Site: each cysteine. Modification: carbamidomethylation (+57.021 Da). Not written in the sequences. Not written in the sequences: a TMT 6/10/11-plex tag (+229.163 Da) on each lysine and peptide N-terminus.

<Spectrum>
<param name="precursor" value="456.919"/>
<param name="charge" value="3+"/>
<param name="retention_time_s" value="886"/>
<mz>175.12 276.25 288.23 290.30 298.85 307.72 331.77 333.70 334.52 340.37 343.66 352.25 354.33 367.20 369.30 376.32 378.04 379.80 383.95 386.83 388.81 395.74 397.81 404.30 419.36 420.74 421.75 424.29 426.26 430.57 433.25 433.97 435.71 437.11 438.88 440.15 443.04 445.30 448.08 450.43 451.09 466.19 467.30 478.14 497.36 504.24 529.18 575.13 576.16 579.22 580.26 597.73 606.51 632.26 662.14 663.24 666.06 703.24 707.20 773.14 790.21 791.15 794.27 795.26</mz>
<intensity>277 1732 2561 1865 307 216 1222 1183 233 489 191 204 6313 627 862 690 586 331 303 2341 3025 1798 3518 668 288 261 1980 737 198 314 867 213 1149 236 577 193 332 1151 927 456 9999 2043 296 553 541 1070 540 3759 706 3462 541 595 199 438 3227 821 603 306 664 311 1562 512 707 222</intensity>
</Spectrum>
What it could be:
#1 HVIQSPSTDR, near certain
Monoisotopic mass: 1367.7360 Da
Cleavages seen: 7 of 9
From protein: S phase cyclin A-associated protein in the ER (Scaper, F8VQ70)
Residues: 180-189
Taxon: Mus musculus
Interpreted peaks: y1 at 175.12; y5(2+) at 288.23; b3(2+) at 290.30; y6(2+) at 331.77; b4(2+) at 354.33; b1 at 367.20; b5-18(2+) at 388.81; y7(2+) at 395.74; b5(2+) at 397.81; b2-18 at 448.08; p-18(3+) at 451.09; b2 at 466.19; b2 isotope at 467.30; y4 at 478.14; y5 at 575.13; y5 isotope at 576.16; b3 at 579.22; b3 isotope at 580.26; b9(2+) at 597.73; y6 at 662.14; y6 isotope at 663.24; y7 at 790.21; y7 isotope at 791.15; b5 at 794.27; b5 isotope at 795.26

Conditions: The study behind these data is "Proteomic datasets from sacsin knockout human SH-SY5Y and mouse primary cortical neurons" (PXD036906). Organism(s): Mus musculus. Proteolysis was carried out with trypsin. Fragmentation = CID. Fragment tolerance: 0.5 m/z.